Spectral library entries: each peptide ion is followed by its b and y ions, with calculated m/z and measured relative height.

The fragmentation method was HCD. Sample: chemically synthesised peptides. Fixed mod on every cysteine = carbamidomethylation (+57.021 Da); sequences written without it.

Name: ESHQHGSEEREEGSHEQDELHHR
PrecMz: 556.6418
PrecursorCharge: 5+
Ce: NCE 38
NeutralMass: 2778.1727
mass: [156.59, 175.12, 207.09, 217.08, 225.12, 281.66, 312.18, 346.19, 354.14, 400.86, 403.70, 448.87, 449.24, 467.73, 482.20, 491.89, 498.21, 532.25, 562.32, 600.78, 615.92, 619.26, 629.95, 672.81, 672.96, 696.95, 701.97, 720.98, 746.81, 766.67, 806.39, 892.35, 934.45, 1063.49]
relInt: [8, 71, 4, 6, 52, 21, 100, 7, 15, 8, 9, 3, 73, 7, 8, 3, 3, 13, 24, 9, 5, 5, 7, 5, 5, 9, 7, 25, 5, 10, 26, 5, 16, 7]
label: ["y2^2", "y1", "b5^3", "b2", "y3^2", "y4^2", "y2", "y5^2", "b3", "y9^3", "y6^2", "y11^3", "y3", "y7^2", "b4", "y12^3", "b13^3", "y8^2", "y4", "y9^2", "b16^3", "b5", "y15^3", "y11^2", "y16^3", "b18^3", "y17^3", "y18^3", "b13^2", "y19^3", "y6", "b8", "y7", "y8"]

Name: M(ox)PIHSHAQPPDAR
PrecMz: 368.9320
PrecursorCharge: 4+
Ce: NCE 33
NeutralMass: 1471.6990
mass: [175.12, 181.10, 229.62, 245.10, 246.16, 264.13, 278.15, 291.64, 358.18, 360.17, 361.18, 395.69, 446.23, 458.24, 459.72, 495.24, 555.29, 582.27, 719.33, 754.38, 790.37, 978.48]
relInt: [20, 5, 3, 3, 100, 1, 8, 6, 4, 13, 32, 8, 2, 34, 7, 2, 11, 2, 3, 1, 4, 1]
label: ["y1", "y3^2", "y4^2", "b2", "y2", "b7^3", "y5^2", "b5^2", "b3", "b6^2", "y3", "b7^2", "y8^2", "y4", "b8^2", "b4", "y5", "b5", "b6", "y7", "b7", "y9"]

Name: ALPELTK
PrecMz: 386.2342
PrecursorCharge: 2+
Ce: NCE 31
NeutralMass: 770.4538
mass: [147.11, 185.13, 248.16, 282.18, 294.17, 350.72, 361.24, 490.29, 587.34, 700.42]
relInt: [16, 27, 31, 1, 92, 1, 42, 25, 100, 1]
label: ["y1", "b2", "y2", "b3", "y5^2", "y6^2", "y3", "y4", "y5", "y6"]

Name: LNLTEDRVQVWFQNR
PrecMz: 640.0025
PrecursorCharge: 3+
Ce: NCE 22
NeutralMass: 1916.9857
mass: [175.12, 228.13, 282.65, 289.16, 341.22, 375.69, 417.22, 421.72, 442.27, 471.26, 489.25, 535.29, 564.29, 571.31, 584.82, 616.84, 674.35, 677.86, 686.34, 738.87, 750.37, 789.39, 842.44, 845.94, 849.44, 902.96, 941.51, 977.50, 1069.56, 1076.56, 1168.63]
relInt: [1, 62, 1, 1, 13, 6, 5, 1, 3, 2, 1, 6, 18, 2, 5, 4, 14, 2, 1, 42, 18, 92, 2, 100, 9, 25, 2, 2, 2, 1, 4]
label: ["y1", "b2", "y4^2", "y2", "b3", "y5^2", "y3", "b7^2", "b4", "b8^2", "y7^2", "b9^2", "y4", "b5", "b10^2", "y9^2", "y10^2", "b11^2", "b6", "y11^2", "y5", "y12^2", "b7", "y13^2", "y6", "y14^2", "b8", "y7", "b9", "y8", "b10"]

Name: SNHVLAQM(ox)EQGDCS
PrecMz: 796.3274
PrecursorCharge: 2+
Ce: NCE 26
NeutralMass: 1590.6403
mass: [202.08, 266.08, 339.14, 375.70, 381.11, 438.13, 438.21, 449.22, 513.74, 551.29, 566.19, 577.77, 606.28, 622.33, 663.79, 695.23, 695.79, 743.81, 750.39, 752.81, 842.27, 897.42, 970.32, 1026.47, 1041.36, 1154.53, 1211.55, 1253.51, 1326.57, 1390.57]
relInt: [1, 100, 30, 1, 14, 29, 62, 4, 8, 90, 31, 16, 10, 65, 45, 16, 1, 33, 60, 1, 29, 37, 17, 48, 24, 65, 20, 2, 58, 1]
label: ["b2", "y2", "b3", "b7^2", "y3", "y4", "b4", "b8^2", "b9^2", "b5", "y5", "b10^2", "b11^2", "b6", "b12^2", "y6", "y12^2", "b13^2", "b7", "y13^2", "y7", "b8", "y8", "b9", "y9", "b10", "b11", "y11", "b12", "y12"]

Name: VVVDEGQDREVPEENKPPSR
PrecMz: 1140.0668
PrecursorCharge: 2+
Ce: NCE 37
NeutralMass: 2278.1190
mass: [175.12, 199.14, 359.20, 456.26, 584.35, 698.39, 719.38, 827.44, 869.43, 933.95, 1053.53, 1152.60, 1226.60, 1281.64, 1581.74, 1695.78, 1823.88]
relInt: [16, 14, 11, 65, 14, 18, 60, 12, 35, 100, 42, 13, 9, 10, 10, 11, 17]
label: ["y1", "b2", "y3", "y4", "y5", "y6", "y12^2", "y7", "y15^2", "y16^2", "y9", "y10", "b11", "y11", "b14", "b15", "b16"]

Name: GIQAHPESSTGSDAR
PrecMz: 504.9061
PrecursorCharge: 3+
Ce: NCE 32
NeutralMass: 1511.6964
mass: [171.11, 175.12, 246.16, 448.22, 503.73, 504.74, 505.24, 507.27, 572.25, 606.28, 671.80, 780.35, 1006.44]
relInt: [19, 6, 52, 11, 8, 20, 100, 7, 13, 9, 20, 12, 51]
label: ["b2", "y1", "y2", "y4", "y10^2", "b10^2", "y5", "b5", "y11^2", "y6", "y13^2", "y8", "y10"]

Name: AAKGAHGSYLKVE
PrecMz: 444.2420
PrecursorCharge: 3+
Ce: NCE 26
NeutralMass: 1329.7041
mass: [110.07, 143.08, 148.06, 247.13, 268.65, 271.18, 297.16, 326.19, 328.20, 340.68, 375.22, 398.22, 399.24, 422.21, 466.75, 478.75, 488.31, 502.26, 530.77, 536.29, 542.80, 592.33, 594.82, 630.34, 651.37, 680.35, 738.40, 795.42, 843.41, 932.48, 956.49, 1060.54, 1084.59]
relInt: [8, 39, 74, 59, 67, 2, 32, 6, 3, 24, 28, 2, 7, 22, 18, 25, 23, 5, 79, 20, 34, 25, 100, 41, 20, 6, 11, 32, 16, 2, 40, 2, 2]
label: ["imm. H", "b2", "y1", "y2", "b6^2", "b3", "b7^2", "y5^2", "b4", "b8^2", "y3", "y7^2", "b5", "b9^2", "y8^2", "b10^2", "y4", "y9^2", "y10^2", "b6", "b11^2", "b12^2", "y11^2", "y12^2", "y5", "b8", "y6", "y7", "b9", "y8", "b10", "y10", "b11"]

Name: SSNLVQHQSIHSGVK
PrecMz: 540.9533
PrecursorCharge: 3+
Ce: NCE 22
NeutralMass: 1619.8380
mass: [147.11, 175.07, 264.15, 289.11, 364.21, 390.23, 402.20, 428.24, 491.24, 496.77, 501.27, 527.29, 560.80, 610.33, 616.31, 640.38, 666.87, 723.89, 727.41, 737.87, 767.41, 855.47, 992.53]
relInt: [2, 19, 1, 10, 1, 1, 14, 1, 1, 11, 5, 5, 24, 79, 2, 1, 39, 100, 3, 9, 14, 2, 1]
label: ["y1", "b2", "y5^2", "b3", "y7^2", "y4", "b4", "y8^2", "b9^2", "y9^2", "b5", "y5", "y10^2", "y11^2", "b11^2", "y6", "y12^2", "y13^2", "y7", "b14^2", "y14^2", "y8", "y9"]

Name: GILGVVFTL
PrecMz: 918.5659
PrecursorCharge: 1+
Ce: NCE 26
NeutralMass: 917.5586
mass: [284.20, 341.22, 440.29, 539.36, 686.42, 787.47]
relInt: [15, 39, 100, 50, 35, 77]
label: ["b3", "b4", "b5", "b6", "b7", "b8"]

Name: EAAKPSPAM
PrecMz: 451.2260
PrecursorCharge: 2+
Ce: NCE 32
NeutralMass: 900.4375
mass: [150.06, 201.09, 221.10, 272.12, 318.15, 341.18, 405.18, 502.23, 584.30, 630.33, 701.37, 752.39, 772.40]
relInt: [100, 7, 13, 2, 34, 4, 6, 19, 5, 8, 12, 6, 5]
label: ["y1", "b2", "y2", "b3", "y3", "b7^2", "y4", "y5", "b6", "y6", "y7", "b8", "y8"]

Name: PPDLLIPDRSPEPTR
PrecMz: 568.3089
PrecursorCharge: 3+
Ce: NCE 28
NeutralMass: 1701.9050
mass: [175.12, 195.11, 300.16, 310.14, 373.22, 421.73, 423.22, 502.26, 509.29, 527.77, 552.81, 584.31, 599.31, 640.85, 649.39, 665.85, 686.35, 697.39, 754.91, 764.90, 803.43, 861.47]
relInt: [7, 4, 1, 5, 11, 27, 4, 3, 6, 29, 3, 23, 6, 20, 7, 12, 6, 24, 34, 6, 100, 6]
label: ["y1", "b2", "y5^2", "b3", "y3", "y7^2", "b4", "y4", "b9^2", "y9^2", "b10^2", "y10^2", "y5", "y11^2", "b6", "b12^2", "y6", "y12^2", "y13^2", "b14^2", "y14^2", "b8"]